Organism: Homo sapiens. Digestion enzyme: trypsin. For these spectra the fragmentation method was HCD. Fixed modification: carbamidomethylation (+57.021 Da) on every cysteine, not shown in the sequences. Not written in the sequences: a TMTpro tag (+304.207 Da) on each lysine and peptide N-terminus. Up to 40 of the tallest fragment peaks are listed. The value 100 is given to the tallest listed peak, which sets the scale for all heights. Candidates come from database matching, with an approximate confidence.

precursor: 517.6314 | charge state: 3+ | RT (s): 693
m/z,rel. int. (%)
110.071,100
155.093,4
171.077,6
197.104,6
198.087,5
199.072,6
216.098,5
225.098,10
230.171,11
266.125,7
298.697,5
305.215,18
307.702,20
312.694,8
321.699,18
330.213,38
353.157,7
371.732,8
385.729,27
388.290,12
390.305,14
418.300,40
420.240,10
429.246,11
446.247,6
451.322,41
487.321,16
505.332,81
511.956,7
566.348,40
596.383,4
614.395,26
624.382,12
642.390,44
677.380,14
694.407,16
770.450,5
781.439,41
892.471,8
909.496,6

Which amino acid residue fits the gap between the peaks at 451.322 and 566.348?
With a residue mass of 115.027, aspartate (D) matches the gap of 115.026.

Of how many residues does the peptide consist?
8 residues in total.

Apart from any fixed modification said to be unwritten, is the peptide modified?
No modifications to list.

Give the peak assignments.
y1 at 451.322 | y2 at 566.348 | y3 at 694.407 | y4 at 781.439 | y5 at 909.496 | b1 at 418.300 | b2 at 505.332 | b3 at 642.390 | b3 2+ at 321.699 | b4 at 770.450 | b4 2+ at 385.729 | b5 2+ at 429.246 | y3-NH3 at 677.380 | y5-NH3 at 892.471 | y5-H2O 2+ at 446.247 | b2-H2O at 487.321 | b3-H2O at 624.382 | b3-H2O 2+ at 312.694 | b5-H2O 2+ at 420.240 | a1 at 390.305 | a3 at 614.395 | parent-NH3 3+ at 511.956 | SH-CO internal at 197.104 | QS-H2O internal at 198.087 | QS internal at 216.098 | SH internal at 225.098 | HQ internal at 266.125 | SHQ internal at 353.157 | immonium H at 110.071 | tag ion at 305.215

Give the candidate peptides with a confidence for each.
ISHQSQDK (confidence 99%)